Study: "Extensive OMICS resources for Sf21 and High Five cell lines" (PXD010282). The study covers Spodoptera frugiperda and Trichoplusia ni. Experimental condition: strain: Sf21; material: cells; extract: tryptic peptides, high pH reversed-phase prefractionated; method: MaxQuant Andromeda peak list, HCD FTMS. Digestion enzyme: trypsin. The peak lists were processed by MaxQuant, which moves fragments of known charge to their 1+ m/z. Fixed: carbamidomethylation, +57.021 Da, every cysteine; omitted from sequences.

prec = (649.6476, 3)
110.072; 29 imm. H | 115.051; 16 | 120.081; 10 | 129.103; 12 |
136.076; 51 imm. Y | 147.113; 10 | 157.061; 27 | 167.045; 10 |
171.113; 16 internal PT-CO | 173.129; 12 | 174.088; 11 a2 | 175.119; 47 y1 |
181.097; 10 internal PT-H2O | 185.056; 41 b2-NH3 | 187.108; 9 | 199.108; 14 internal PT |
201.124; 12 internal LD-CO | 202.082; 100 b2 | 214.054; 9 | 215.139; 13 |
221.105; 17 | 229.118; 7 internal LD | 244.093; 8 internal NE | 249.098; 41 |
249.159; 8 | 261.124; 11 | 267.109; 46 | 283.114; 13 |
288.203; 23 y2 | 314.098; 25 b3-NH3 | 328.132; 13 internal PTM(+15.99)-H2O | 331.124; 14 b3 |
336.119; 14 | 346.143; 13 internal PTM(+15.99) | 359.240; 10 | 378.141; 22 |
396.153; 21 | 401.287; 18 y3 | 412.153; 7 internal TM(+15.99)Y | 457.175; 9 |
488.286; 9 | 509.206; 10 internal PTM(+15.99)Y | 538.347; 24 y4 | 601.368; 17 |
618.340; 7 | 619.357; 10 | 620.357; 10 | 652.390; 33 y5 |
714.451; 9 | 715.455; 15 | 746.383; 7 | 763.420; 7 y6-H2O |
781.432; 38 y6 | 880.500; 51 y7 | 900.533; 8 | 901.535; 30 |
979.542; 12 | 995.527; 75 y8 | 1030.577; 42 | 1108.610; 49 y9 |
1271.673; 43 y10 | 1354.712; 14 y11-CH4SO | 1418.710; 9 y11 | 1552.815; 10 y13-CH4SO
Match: SNEPTM(+15.99)YLDVENHILR, very strong
Molecular formula: C83H131N23O29S
Error: +0.3 ppm
Intensity explained: 61%
Order not fixed by the main ion series: S1-N2, P4-T5